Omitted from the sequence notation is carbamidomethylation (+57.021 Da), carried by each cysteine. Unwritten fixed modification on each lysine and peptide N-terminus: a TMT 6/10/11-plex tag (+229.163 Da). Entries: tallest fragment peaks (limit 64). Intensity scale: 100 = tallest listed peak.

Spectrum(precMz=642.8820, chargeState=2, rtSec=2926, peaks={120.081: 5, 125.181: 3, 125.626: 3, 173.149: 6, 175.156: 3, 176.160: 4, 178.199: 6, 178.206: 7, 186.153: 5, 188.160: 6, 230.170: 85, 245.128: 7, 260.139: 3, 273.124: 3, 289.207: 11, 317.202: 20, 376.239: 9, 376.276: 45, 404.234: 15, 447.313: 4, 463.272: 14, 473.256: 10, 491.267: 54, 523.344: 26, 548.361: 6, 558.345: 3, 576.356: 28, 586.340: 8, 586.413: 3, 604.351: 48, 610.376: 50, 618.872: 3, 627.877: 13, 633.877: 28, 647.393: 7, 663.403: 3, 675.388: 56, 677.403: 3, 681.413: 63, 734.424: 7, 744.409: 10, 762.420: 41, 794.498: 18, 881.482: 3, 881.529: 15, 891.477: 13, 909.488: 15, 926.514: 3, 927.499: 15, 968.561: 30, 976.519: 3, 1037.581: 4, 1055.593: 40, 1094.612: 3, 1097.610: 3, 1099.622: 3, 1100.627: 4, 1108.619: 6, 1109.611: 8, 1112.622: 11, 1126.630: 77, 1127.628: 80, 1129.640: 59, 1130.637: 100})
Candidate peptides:
  SSSIASFK - near certain, 99%
Modified residues: only the fixed ones; Chemical formula: C52[13C]8H99N11[15N]2O17; Precursor error: +0.3 ppm; Matched intensity: 59%; Bonds covered: 7 of 7; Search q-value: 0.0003; Protein's organism: Mus musculus
Fragment matches:
imm. F: 120.081
intact tag: 230.170
a1: 289.207
b1: 317.202
a2: 376.239
y1: 376.276
b2: 404.234
a3: 463.272
b3-H2O: 473.256
b3: 491.267
y2: 523.344
a4: 576.356
b4-H2O: 586.340
b4: 604.351
y3: 610.376
p-H2O++: 633.877
a5: 647.393
y4-H2O: 663.403
b5: 675.388
y4: 681.413
a6: 734.424
b6-H2O: 744.409
b6: 762.420
y5: 794.498
y6: 881.529
b7-H2O: 891.477
b7: 909.488
y7: 968.561

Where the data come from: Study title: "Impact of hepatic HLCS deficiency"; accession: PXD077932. Species: Mus musculus. Conditions of this sample: run type: fraction series; material: liver; genotype: Hlcs floxed; time: 24 h fasted; tmt mix: eGFP-injected control and iCre-injected Hlcs liver knockout; fraction: 9. Digested with trypsin. The spectra come from Orbitrap Fusion Lumos, and fragmentation was by HCD.